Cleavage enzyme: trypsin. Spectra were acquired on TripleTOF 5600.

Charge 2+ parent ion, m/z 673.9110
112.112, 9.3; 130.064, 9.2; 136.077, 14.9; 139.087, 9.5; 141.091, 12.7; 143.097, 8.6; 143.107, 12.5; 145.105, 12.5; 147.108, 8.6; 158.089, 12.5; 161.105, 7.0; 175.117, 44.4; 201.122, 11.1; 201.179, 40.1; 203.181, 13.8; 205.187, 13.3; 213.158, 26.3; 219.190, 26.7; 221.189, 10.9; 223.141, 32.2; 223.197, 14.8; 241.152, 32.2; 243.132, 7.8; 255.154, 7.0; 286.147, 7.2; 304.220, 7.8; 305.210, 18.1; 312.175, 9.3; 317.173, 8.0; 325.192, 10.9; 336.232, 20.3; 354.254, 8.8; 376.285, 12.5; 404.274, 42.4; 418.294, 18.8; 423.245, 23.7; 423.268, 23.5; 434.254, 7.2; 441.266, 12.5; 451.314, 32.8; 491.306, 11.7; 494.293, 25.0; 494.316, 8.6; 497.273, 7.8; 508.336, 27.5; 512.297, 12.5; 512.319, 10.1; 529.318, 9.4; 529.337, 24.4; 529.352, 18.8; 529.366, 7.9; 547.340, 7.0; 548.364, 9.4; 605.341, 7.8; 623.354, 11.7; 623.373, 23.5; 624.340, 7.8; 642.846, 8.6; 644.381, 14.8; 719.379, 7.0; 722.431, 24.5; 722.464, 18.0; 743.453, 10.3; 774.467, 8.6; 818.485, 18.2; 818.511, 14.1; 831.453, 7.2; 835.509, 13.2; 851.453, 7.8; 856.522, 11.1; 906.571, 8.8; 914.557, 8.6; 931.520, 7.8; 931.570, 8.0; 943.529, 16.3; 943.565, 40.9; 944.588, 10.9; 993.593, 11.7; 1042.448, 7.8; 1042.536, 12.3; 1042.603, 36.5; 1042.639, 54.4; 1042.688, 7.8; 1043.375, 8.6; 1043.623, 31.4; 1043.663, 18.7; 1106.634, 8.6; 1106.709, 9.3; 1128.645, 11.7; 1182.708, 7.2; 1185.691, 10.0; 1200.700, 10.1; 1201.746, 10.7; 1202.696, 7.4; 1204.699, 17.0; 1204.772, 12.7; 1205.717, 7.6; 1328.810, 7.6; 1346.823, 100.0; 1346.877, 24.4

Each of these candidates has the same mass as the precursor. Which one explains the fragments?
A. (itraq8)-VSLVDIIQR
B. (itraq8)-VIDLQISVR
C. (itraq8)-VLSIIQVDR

Select A ((itraq8)-VSLVDIIQR). Matched b and y fragment ions: 10 for A, 3 for B and 4 for C.

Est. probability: 90%
Peak identities:
158.089,y1-NH3
175.117,y1
286.147,y2-NH3
305.210,tag ion
376.285,a1
404.274,b1
491.306,b2
512.319,y4-NH3
529.352,y4
644.381,y5
743.453,y6
818.485,b5
856.522,y7
931.570,b6
943.565,y8
1346.823,p